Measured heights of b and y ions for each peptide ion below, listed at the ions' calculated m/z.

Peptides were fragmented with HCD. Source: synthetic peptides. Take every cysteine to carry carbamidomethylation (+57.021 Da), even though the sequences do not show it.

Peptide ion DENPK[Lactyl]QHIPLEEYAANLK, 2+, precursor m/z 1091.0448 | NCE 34
147.113 : 36 y1
245.077 : 23 b2
260.197 : 38 y2
359.120 : 22 b3
374.240 : 41 y3
445.277 : 22 y4
921.406 : 59 b7
1034.490 : 59 b8
1147.599 : 100 y10

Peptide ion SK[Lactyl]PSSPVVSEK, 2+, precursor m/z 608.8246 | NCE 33
147.113 : 3 y1
276.155 : 1 y2
288.155 : 26 b2
329.692 : 1 y6(2+)
363.187 : 6 y3
373.208 : 1 y7(2+)
385.208 : 1 b3
462.256 : 7 y4
465.251 : 10 y9(2+)
472.240 : 1 b4
561.324 : 1 y5
565.309 : 1 y10(2+)
658.377 : 14 y6
745.409 : 9 y7
755.393 : 1 b7
832.441 : 10 y8
929.494 : 100 y9

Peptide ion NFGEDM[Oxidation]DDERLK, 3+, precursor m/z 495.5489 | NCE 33
147.113 : 60 y1
260.197 : 17 y2
262.119 : 19 b2
273.174 : 34 y4(2+)
319.140 : 5 b3
330.687 : 28 y5(2+)
388.201 : 12 y6(2+)
416.298 : 29 y3
461.719 : 51 y7(2+)
519.232 : 73 y8(2+)
545.341 : 82 y4
583.753 : 22 y9(2+)
612.264 : 100 y10(2+)
660.367 : 54 y5
775.394 : 76 y6
922.430 : 15 y7
1037.457 : 23 y8

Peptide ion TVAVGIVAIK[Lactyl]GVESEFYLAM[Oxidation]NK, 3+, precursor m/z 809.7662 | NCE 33
147.113 : 30 y1
201.123 : 24 b2
272.160 : 17 b3
371.229 : 15 b4
428.250 : 28 b5
541.334 : 100 b6
640.403 : 25 b7
711.440 : 78 b8
755.376 : 10 y6
1010.554 : 64 b19(2+)

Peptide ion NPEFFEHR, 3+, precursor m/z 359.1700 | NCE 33
156.593 : 14 y2(2+)
175.119 : 91 y1
212.103 : 13 b2
294.648 : 22 y4(2+)
312.178 : 100 y2
368.182 : 4 y5(2+)
441.220 : 50 y3
451.196 : 3 b7(2+)
588.289 : 59 y4
735.357 : 15 y5
864.400 : 10 y6

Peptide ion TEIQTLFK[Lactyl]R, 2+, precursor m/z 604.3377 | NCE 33
175.119 : 28 y1
231.098 : 100 b2
318.197 : 1 y4(2+)
344.182 : 10 b3
375.235 : 12 y2
432.751 : 1 y6(2+)
472.240 : 2 b4
489.293 : 1 y7(2+)
522.303 : 36 y3
635.388 : 34 y4
736.435 : 100 y5
864.494 : 89 y6
977.578 : 59 y7
1106.620 : 3 y8